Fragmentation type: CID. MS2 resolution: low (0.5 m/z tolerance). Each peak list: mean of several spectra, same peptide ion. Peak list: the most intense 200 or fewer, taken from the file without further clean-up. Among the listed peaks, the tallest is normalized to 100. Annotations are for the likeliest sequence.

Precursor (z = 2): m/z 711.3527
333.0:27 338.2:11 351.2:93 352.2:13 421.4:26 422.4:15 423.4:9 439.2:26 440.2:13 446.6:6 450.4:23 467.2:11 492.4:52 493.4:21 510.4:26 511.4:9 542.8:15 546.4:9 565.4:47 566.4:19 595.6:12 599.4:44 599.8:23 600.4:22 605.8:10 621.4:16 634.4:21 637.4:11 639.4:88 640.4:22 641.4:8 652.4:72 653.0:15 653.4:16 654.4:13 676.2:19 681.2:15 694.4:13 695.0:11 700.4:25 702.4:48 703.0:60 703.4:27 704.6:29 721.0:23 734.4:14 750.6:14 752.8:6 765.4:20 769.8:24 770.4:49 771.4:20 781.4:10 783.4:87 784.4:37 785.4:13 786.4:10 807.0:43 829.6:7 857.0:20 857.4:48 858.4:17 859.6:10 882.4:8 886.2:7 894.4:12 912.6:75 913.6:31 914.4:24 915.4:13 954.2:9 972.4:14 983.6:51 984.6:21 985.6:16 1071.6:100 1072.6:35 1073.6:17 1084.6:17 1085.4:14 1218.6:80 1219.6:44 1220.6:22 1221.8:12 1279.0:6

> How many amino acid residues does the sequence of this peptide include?
13 amino acid residues.

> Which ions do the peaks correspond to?
y3 +FGK (351.2); y4 +V (450.4); y5 +D (565.4); y6 +S (652.4); y7 +M (783.4); y8 +E (912.6); y9 +A (983.6); y10 +T (1084.6); y10++ (542.8); y11++ +L (599.4); b3 +E[Glu->pyro-Glu]LL (338.2); b4 +T (439.2); b5 +A (510.4); b6 +E (639.4); b7 +M (770.4); b8 +S (857.4); b9 +D (972.4); b10 +V (1071.6); b11 +F (1218.6); y6-H2O (634.4); y7-H2O (765.4); b4-H2O (421.4); b6-H2O (621.4); a8 (829.6); y9++ or b5-H2O (492.4); precursor-H2O++ (702.4); y3 isotope (352.2); b5 isotope (511.4); y5 isotope (566.4); b6 isotope (640.4); b7 isotope (771.4); y7 isotope (784.4); b8 isotope (858.4); y8 isotope (913.6); y9 isotope (984.6); b10 isotope (1072.6); y10 isotope (1085.4); b11 isotope (1219.6)

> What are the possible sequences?
* E[Glu->pyro-Glu]LLTAEMSDVFGK	99%

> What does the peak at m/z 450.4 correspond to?
m/z 450.4 is y4: the last 4 residues (VFGK), charge 1+.

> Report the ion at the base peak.
m/z 1071.6 corresponds to b10, i.e. the first 10 residues (ELLTAEMSDV), charge 1+.

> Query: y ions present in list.
y3, y4, y5, y6, y7, y8, y9, y10 and y11.